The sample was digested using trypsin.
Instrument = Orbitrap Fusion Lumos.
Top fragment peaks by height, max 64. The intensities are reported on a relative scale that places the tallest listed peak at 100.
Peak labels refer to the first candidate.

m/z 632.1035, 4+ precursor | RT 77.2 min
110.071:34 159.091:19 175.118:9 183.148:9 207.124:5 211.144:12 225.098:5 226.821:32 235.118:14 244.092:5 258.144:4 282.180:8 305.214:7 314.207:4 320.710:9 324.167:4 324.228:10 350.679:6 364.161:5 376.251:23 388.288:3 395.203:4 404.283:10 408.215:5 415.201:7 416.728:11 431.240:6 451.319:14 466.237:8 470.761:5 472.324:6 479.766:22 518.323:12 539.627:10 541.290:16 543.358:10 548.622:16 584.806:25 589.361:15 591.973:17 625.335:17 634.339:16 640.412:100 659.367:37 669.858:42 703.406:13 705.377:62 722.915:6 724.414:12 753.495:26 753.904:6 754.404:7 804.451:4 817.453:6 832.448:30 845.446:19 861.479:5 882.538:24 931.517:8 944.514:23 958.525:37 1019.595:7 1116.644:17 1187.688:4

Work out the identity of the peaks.
110.071,imm(H)
159.091,imm(W)
175.118,y1
183.148,internal-LP-CO
207.124,internal-PH-CO
211.144,internal-LP
225.098,internal-HS
235.118,internal-PH
258.144,internal-SVA
282.180,internal-LPA
305.214,whole tag
320.710,y6^2+
324.167,internal-VHS
364.161,internal-PHE
376.251,b1
395.203,internal-HSVA
472.324,y4
541.290,b7^2+
543.358,y5
548.622,b13^3+
584.806,b8^2+
625.335,b9-H2O^2+
634.339,b9^2+
640.412,y6
659.367,b4
669.858,b10^2+
705.377,b11^2+
722.915,y14^2+
753.495,y7
753.904,b12^2+
754.404,b12^2+ 13C
817.453,a5
845.446,b5
882.538,y8
944.514,b6
1019.595,y9
1116.644,y10
1187.688,y11

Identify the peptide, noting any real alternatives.
[+304.2071]-APGEWVHSVAAPHELPALLAR
Posterior probability: 99%

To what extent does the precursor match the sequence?
The calculated m/z equals 632.1042; accordingly, the error equals -1.0 ppm.

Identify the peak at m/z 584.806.
The peak at m/z 584.806 belongs to b8^2+, i.e. the first 8 residues (APGEWVHS), charge 2+.